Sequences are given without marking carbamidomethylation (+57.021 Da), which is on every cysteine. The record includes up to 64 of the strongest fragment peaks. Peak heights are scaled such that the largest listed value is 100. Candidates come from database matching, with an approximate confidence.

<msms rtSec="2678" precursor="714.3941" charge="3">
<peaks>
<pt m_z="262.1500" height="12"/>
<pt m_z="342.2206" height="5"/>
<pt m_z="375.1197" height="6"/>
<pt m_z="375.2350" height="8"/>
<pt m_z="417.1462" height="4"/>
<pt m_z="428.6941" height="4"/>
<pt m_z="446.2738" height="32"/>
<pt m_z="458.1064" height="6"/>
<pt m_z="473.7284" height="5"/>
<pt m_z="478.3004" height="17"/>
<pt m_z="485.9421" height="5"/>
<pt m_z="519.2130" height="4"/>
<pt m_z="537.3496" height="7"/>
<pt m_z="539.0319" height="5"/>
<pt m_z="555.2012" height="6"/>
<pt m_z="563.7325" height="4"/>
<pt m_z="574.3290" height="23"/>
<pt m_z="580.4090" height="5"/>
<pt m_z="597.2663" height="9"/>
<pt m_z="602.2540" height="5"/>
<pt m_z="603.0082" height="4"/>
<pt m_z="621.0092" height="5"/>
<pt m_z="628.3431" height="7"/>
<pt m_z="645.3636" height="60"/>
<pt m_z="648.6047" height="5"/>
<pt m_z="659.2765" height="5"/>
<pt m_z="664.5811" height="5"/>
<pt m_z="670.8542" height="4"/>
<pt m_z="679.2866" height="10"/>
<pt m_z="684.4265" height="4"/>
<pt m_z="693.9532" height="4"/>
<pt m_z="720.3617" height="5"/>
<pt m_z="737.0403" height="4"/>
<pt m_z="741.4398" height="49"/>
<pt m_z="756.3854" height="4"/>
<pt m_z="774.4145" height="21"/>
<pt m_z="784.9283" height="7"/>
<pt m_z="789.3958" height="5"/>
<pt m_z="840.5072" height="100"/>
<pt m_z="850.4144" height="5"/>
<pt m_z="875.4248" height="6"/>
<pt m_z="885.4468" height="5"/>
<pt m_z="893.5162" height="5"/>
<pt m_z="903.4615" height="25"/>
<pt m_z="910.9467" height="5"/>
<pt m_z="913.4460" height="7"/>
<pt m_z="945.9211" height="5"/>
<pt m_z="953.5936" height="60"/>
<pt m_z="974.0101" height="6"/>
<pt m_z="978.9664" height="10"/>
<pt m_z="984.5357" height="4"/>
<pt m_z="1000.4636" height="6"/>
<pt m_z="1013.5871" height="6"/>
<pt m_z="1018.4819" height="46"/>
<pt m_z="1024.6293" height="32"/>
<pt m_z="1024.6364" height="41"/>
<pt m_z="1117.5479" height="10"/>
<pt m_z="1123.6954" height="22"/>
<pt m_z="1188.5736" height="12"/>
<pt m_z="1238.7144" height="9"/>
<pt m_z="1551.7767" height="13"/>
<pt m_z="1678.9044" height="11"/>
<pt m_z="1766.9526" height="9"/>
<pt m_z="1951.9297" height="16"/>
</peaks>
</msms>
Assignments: b8 (840.5072), y6 (645.3636), b9 (953.5936), b7 (741.4398), y9 (1018.4819), y4 (446.2738), b10 (1024.6293), y8 (903.4615), y5 (574.3290), b11 (1123.6954), y7 (774.4145), y11 (1188.5736), y2 (262.1500), b16-NH3 (1678.9044), y10 (1117.5479), b17 (1766.9526), b12 (1238.7144), y3 (375.2350), b5 (537.3496), y6-NH3 (628.3431), y9-H2O (1000.4636), y8-H2O (885.4468), y7-H2O (756.3854), b6 (684.4265), y19-NH3++ (984.5357)
Call: RLPIGFGVLAVDEEAQALSR
Assignment confidence: high, 99%
Modifications: none | Monoisotopic mass: 2140.1641 Da | Precursor mass error: -1.7 ppm | Backbone bonds with an ion: 14 of 19 | Protein match: 6,7-dimethyl-8-ribityllumazine synthase 2 (ribH2, Q9A8J4) | Position in protein: 104-123 | Taxon: Caulobacter vibrioides | Neutral mass: 2140.160 Da

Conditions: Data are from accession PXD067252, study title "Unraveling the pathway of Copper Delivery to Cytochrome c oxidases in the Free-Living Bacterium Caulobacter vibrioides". The sample was prepared from Caulobacter vibrioides NA1000. Proteins were cut into peptides with trypsin. The instrument used was timsTOF Pro.